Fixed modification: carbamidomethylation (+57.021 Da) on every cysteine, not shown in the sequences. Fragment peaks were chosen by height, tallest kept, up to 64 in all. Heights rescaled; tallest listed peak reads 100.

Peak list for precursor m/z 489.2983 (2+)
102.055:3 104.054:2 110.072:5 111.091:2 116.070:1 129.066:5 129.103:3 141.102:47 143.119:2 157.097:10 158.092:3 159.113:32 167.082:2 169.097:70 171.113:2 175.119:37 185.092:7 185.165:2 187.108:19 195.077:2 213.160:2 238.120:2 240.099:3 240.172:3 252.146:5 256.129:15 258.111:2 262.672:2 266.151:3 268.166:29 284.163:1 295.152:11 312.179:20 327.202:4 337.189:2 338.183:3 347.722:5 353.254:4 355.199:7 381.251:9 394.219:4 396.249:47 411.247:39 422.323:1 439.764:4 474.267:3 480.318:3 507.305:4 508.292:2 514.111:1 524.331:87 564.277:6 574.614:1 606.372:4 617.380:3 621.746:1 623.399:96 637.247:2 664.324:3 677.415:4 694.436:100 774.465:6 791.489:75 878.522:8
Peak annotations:
- y1, 175.119
- y2, 312.179
- y3, 411.247
- y4, 524.331
- y4^2, 262.672
- y5, 623.399
- y6, 694.436
- y6^2, 347.722
- y7, 791.489
- y7^2, 396.249
- y8, 878.522
- y8^2, 439.764
- b2, 187.108
- b3, 284.163
- b4, 355.199
- y1-17, 158.092
- y2-17, 295.152
- y3-17, 394.219
- y4-17, 507.305
- y5-17, 606.372
- y6-17, 677.415
- y7-17, 774.465
- b2-18, 169.097
- b3-18, 266.151
- b4-18, 337.189
- a2, 159.113
- a4, 327.202
- int. AV-28, 143.119
- int. SP-28, 157.097
- int. SP-18, 167.082
- int. AV, 171.113
- int. SP, 185.092
- int. VL-28, 185.165
- int. VL, 213.160
- int. SPA-18, 238.120
- int. SPA, 256.129
- int. PAV, 268.166
- int. PAVL, 381.251
- int. PAVLV, 480.318
- int. PAVLVH, 617.380
- H immonium, 110.072
Match: VSPAVLVHR
Chance of being right: 0.99
Modifications: none
Chemical formula: C44H76N14O11
Precursor mass error: +0.3 ppm
Bonds covered: 8 of 8
Protein match: Butyrophilin subfamily 1 member A1 (BTN1A1, Q13410)
Organism: Homo sapiens
Precursor neutral mass: 976.582 Da
Residues whose order the peaks leave open: none

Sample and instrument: The specimen is from Homo sapiens. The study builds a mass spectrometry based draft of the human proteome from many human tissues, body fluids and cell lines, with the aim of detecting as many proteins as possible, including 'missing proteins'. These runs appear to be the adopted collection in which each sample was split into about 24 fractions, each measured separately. The peptides result from digestion with trypsin. Fragmented using HCD.